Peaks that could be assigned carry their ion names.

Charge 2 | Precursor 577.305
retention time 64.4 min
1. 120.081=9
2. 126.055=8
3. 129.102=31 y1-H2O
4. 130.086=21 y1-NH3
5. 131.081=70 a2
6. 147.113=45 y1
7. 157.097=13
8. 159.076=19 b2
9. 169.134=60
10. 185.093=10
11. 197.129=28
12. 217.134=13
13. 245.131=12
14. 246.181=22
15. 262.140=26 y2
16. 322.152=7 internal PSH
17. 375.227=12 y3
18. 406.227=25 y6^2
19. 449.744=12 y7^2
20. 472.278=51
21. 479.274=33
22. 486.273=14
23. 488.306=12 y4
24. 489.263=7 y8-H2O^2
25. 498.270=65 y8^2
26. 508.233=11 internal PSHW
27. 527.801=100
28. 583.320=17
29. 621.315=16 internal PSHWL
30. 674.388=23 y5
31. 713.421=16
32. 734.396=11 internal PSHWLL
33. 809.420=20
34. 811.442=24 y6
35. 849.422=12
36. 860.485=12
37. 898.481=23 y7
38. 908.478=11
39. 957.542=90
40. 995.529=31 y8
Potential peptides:
1. SAPSHWLLDK - confident, 99%
Mods: none
Theoretical neutral mass: 1152.5928 Da
Intensity explained: 47%

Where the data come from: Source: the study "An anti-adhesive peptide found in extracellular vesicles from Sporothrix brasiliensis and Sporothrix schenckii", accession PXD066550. Species of origin: Sporothrix sp. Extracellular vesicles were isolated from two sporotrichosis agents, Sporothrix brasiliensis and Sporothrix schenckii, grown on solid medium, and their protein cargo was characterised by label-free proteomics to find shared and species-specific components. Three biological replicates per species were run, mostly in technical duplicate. The digest was prepared with trypsin. Measured on Orbitrap Exploris 480 (HCD).